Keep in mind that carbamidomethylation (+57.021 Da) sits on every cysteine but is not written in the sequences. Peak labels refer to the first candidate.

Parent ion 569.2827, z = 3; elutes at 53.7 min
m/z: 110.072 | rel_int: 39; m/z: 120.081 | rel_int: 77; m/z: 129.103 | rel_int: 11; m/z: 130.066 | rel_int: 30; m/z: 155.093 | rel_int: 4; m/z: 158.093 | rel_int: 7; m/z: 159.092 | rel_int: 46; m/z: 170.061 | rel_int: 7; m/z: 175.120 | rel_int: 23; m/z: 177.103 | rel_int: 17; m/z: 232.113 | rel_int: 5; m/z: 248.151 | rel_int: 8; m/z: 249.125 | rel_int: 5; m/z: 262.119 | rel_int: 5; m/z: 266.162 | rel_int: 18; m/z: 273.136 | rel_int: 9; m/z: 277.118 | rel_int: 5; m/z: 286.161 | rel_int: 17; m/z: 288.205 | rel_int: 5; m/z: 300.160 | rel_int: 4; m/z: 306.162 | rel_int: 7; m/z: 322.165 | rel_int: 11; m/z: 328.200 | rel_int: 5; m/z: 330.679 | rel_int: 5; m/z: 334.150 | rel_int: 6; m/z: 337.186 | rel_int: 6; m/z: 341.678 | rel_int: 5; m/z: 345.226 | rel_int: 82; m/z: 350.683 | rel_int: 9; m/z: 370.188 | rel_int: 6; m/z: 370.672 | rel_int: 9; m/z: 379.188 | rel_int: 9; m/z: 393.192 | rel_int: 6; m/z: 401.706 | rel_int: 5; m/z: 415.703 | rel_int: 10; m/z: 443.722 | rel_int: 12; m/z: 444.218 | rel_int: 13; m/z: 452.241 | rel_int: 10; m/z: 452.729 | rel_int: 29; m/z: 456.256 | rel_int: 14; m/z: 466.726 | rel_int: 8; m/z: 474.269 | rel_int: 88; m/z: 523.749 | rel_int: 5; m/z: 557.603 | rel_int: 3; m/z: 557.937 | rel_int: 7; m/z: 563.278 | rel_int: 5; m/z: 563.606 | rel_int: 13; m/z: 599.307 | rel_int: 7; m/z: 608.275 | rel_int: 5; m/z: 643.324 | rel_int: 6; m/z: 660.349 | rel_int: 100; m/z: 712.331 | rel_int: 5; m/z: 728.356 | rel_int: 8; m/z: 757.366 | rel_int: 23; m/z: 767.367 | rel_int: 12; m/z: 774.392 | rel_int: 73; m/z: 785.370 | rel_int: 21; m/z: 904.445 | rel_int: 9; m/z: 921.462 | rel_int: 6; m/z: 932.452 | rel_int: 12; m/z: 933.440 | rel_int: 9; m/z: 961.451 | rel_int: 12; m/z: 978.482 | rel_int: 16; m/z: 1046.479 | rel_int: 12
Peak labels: y1 +R at 175.120, y2 +L at 288.205, y3 +G at 345.226, y4 +E at 474.269, y5 +W at 660.349, y5 2+ at 330.679, y6 +N at 774.392, y7 +F at 921.462, y8 +G at 978.482, b2 +HK at 266.162, b3 +W at 452.241, b4 +F at 599.307, b4 2+ at 300.160, b5 +E at 728.356, b6 +G at 785.370, b6 2+ at 393.192, b7 +F at 932.452, b7 2+ at 466.726, b8 +N at 1046.479, b8 2+ at 523.749, y1-NH3 at 158.093, y3-NH3 at 328.200, y4-H2O at 456.256, y5-NH3 at 643.324, y5-NH3 2+ at 322.165, y6-NH3 at 757.366, y6-NH3 2+ at 379.188, y8-NH3 at 961.451, y11-NH3 2+ at 712.331, b2-H2O at 248.151, b6-H2O at 767.367, b9-NH3 2+ at 608.275, a7 at 904.445, prec-H2O 3+ at 563.278, prec-NH3 3+ at 563.606, FE-CO internal at 249.125, FN internal at 262.119, FE internal at 277.118, imm H at 110.072, imm F at 120.081, imm W at 159.092
ID: HKWFEGFNWEGLR
Match confidence: very strong, 99%
Not ruled out: none found
Calculated mass: 1704.8161 Da | Precursor mass error: +5.9 ppm | Bond coverage: 11 of 12 | Source protein: cGMP-dependent protein kinase 1 (PRKG1, Q13976) | Location: 616-628 | Protein's organism: Homo sapiens | Precursor neutral mass: 1704.826 Da

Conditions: Source organism: Homo sapiens. The proteins were cleaved with trypsin. The data were collected using HCD fragmentation.